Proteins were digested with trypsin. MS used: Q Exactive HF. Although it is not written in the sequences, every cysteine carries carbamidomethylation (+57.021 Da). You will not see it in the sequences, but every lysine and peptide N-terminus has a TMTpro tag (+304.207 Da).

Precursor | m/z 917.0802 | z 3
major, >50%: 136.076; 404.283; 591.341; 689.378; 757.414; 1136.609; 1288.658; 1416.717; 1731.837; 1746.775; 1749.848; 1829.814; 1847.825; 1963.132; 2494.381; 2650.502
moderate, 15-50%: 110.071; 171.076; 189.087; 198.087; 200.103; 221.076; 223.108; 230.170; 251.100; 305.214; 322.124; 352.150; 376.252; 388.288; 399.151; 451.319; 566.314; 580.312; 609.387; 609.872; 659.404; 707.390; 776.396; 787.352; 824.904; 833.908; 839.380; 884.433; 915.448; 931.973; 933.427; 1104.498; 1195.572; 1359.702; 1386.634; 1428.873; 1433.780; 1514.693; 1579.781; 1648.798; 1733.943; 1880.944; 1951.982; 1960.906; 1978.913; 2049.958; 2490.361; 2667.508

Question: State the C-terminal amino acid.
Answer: Aspartate, i.e. D.

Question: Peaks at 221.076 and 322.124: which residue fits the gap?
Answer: A difference of 101.048 is observed; it matches threonine (T), residue mass 101.048.

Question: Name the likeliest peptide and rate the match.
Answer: ASQPS(+79.97)PPAHEAGYSTLAQSYTSD, probability 99%

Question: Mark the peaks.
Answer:
  221.076 y2
  322.124 y3
  376.252 b1
  591.341 b3
  1386.634 b10
  1514.693 b12
  839.380 b13^2
  933.427 b15^2
  1978.913 b16
  2049.958 b17
  757.414 b5-98
  580.312 b9-98^2
  1288.658 b10-98
  1359.702 b11-98
  1416.717 b12-98
  1579.781 b13-98
  1746.775 b14-18
  833.908 b14-98^2
  1847.825 b15-18
  1880.944 b16-98
  1960.906 b16-18
  1951.982 b17-98
  171.076 internal-ST-18
  189.087 internal-ST
  200.103 internal-AQ
  223.108 internal-YS-28
  251.100 internal-YS
  352.150 internal-YST
  110.071 immonium H
  136.076 immonium Y
  305.214 cleaved tag

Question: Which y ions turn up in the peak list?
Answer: y2 and y3.

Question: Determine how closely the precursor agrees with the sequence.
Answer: The calculated value is m/z 917.0820, and the resulting error is -1.9 ppm.

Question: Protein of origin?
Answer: Microtubule-associated protein 2 (Map2, P15146), residues 624 to 646.